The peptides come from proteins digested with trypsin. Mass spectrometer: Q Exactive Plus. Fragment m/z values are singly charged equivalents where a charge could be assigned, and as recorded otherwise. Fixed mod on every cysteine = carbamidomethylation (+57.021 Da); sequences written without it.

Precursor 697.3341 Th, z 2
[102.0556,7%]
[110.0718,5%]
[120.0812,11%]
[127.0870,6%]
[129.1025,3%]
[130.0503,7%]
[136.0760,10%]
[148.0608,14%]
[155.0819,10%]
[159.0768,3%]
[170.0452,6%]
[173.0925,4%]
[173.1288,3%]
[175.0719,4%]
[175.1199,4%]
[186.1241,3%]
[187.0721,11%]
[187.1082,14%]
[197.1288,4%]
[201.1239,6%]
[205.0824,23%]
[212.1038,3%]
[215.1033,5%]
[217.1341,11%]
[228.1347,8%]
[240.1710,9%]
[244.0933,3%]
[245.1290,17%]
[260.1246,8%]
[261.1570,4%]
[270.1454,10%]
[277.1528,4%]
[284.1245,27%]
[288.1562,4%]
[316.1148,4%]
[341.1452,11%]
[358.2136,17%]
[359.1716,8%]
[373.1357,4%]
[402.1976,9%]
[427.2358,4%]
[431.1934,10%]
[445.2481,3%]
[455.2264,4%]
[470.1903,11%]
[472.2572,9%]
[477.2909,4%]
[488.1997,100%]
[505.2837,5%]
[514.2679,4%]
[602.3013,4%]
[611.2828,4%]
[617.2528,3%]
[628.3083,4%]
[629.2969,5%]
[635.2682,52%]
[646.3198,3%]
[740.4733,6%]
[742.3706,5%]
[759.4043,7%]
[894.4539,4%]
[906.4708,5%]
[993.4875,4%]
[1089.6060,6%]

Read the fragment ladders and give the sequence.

The neutral mass is 1392.654 Da for the 2+ precursor at m/z 697.3341.

y ladder as read from the C-terminus, with water plus a proton (19.018) as the base:
y1 148.0608: +129.0430 = E
y2 205.0824: +57.0216 = G
y? 488.1997: +283.1173 = a gap consistent with P + W
y? 635.2682: +147.0685 = F
Final y -> MH+: 758.39 = a gap, not read here

From the N-terminus, the b series, with one proton (1.007) as its origin:
b2 175.0719: +174.0646 = a mass that would fit S + S
b3 288.1562: +113.0843 = L/I
b4 402.1976: +114.0414 = N
b6 646.3198: +244.1222 = a gap consistent with F + P, or L/I + M
b7 759.4043: +113.0845 = L/I
b8 906.4708: +147.0665 = F

Reading, N- to C-terminus: <174.0646>LN<244.1222>LF<283.1173>GE (unresolved stretches are given as masses). L is written for L/I.

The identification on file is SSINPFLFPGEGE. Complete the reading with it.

174.0646 = SS (calculated 174.064)
244.1222 = PF (calculated 244.121)
283.1173 = PGE (calculated 283.117)
Total: 1392.656 Da calculated, 1392.654 Da from the precursor.

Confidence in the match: confident, 99%
Assigned peaks: 102.06 = imm(E); 120.08 = imm(F); 127.09 = int. PG-CO; 130.05 = y1-H2O; 148.06 = y1; 155.08 = int. PG; 173.13 = int. SI-CO; 175.07 = b2; 187.07 = y2-H2O; 201.12 = int. SI; 205.08 = y2; 212.10 = int. NP; 217.13 = int. PF-CO; 228.13 = int. IN; 244.09 = int. GEG; 245.13 = int. PF; 270.15 = b3-H2O; 284.12 = int. PGE; 288.16 = b3; 316.11 = y3-H2O; 341.15 = int. PGEG; 358.21 = int. PFL; 359.17 = int. NPF; 373.14 = y4-H2O; 402.20 = b4; 431.19 = int. FPGE; 470.19 = y5-H2O; 472.26 = int. INPF; 488.20 = y5; 505.28 = int. PFLF; 617.25 = y6-H2O; 628.31 = b6-H2O; 629.30 = b6-NH3; 635.27 = y6; 646.32 = b6; 759.40 = b7; 906.47 = b8